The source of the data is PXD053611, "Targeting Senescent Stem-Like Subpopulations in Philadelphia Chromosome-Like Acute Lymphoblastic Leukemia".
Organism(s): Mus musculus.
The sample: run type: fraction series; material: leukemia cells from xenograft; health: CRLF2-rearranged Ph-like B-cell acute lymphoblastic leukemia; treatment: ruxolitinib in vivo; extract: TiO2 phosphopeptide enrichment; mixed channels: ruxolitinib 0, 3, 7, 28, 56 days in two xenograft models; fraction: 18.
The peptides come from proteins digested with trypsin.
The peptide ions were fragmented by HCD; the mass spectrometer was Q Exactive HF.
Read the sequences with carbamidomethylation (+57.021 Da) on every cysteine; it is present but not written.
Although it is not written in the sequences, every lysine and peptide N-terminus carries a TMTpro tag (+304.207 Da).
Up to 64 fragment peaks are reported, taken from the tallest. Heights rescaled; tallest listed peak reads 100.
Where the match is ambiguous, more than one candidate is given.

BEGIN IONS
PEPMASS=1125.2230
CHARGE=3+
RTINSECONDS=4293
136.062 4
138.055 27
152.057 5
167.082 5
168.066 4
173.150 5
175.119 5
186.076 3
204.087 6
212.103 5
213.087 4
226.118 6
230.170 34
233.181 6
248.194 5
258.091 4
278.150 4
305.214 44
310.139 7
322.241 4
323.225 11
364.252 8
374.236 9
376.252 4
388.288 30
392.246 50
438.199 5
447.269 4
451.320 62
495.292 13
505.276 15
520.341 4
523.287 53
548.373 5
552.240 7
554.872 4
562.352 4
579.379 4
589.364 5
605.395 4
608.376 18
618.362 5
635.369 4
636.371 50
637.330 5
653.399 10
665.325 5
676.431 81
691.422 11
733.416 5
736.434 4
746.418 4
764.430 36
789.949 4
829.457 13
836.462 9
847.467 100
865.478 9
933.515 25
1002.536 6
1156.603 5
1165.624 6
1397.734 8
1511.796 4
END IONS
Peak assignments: 213.087 [int(PD)], 226.118 [int(PQ)], 258.091 [int(PC)], 305.214 [intact tag], 310.139 [int(PPD)], 364.252 [a1], 392.246 [b1], 438.199 [int(PPDQ)], 451.320 [y1], 495.292 [a2], 505.276 [b2-H2O], 520.341 [int(SK)], 523.287 [b2], 552.240 [int(PPDQN)], 562.352 [y2-NH3], 579.379 [y2], 608.376 [a3], 618.362 [b3-H2O], 636.371 [b3], 665.325 [int(PPDQNL)], 676.431 [y3], 736.434 [a4], 746.418 [b4-H2O], 764.430 [b4], 789.949 [y9-H3PO4 2+], 836.462 [y4], 847.467 [b5-H3PO4], 933.515 [y5], 1002.536 [y6-H3PO4], 1156.603 [b8-H3PO4], 1165.624 [y16-H3PO4 2+], 1511.796 [b11-H3PO4]
Match: SMLQT[Phospho]PPDQNLSGSKS[Phospho]PCPQK with an M+1 precursor
ID confidence: fair
Other possibilities: SMLQTPPDQNLS[Phospho]GSKS[Phospho]PCPQK with an M+1 precursor [speculative]; SMLQT[Phospho]PPDQNLSGS[Phospho]KSPCPQK with an M+1 precursor [speculative]
Protein: Serine/arginine repetitive matrix protein 2 (Srrm2, Q8BTI8) | Residues: 969-989 | Species: Mus musculus